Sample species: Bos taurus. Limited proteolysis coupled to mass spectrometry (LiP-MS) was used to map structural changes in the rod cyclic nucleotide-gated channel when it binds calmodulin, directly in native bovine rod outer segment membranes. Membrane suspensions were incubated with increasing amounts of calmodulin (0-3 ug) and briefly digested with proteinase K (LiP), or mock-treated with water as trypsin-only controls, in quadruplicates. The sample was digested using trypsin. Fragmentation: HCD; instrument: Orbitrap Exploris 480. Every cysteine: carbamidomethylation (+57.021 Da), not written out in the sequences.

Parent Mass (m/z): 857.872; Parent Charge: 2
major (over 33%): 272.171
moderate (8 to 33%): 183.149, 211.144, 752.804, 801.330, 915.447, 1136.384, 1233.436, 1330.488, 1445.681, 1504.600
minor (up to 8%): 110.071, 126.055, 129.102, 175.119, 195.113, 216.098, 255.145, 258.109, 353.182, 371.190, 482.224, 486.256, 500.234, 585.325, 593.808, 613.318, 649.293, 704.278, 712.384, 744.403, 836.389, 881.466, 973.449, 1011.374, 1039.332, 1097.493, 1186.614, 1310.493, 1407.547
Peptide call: IPPPPSDSCDFDDPR
ID confidence: secure, 99%
Theoretical neutral mass: 1713.7305 Da | Precursor neutral mass: 1713.729 Da | Residues whose order the peaks leave open: P5-D7, S8-D10, F11-D13
Marked peaks:
y1 +R 175.12
y2 +P 272.17
y5 +FDD 649.29
y8 +SCD 1011.37
y11 +PSD 1310.49
y12 +P 1407.55
y12^2 704.28
y13 +P 1504.60
y13^2 752.80
y14^2 +P 801.33
b2 +IP 211.14
y2-NH3 255.15
a2 183.15
int PP 195.11